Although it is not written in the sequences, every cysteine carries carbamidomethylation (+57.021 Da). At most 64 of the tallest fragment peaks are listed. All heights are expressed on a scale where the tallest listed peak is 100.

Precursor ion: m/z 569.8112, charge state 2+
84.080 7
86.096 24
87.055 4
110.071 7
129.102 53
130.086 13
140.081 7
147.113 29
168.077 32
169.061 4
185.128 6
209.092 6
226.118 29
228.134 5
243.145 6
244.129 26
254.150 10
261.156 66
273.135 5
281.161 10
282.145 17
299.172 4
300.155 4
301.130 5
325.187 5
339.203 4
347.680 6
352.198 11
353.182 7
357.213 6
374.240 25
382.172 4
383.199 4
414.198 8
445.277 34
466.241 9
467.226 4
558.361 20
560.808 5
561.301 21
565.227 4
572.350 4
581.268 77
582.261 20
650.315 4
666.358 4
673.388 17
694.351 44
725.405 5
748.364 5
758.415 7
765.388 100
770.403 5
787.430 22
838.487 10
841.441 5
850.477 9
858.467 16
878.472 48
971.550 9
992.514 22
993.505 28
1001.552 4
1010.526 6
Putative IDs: no reliable match
Observed mass: 1137.608 Da

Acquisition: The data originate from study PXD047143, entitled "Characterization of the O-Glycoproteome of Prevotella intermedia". In terms of species, the sample is from Prevotella intermedia ATCC 25611 = DSM 20706. Prevotella intermedia was fractionated into membrane, soluble, detergent-extracted inner membrane and outer membrane vesicle samples to characterise its O-glycoproteome. Some membrane and vesicle samples were partially deglycosylated with trifluoromethanesulfonic acid. Proteins were separated by SDS-PAGE into 12 gel segments, digested and analysed by LC-MS/MS. The sample: strain: ATCC 25611. The digestion used trypsin. The mass spectrometer was Orbitrap Fusion Lumos.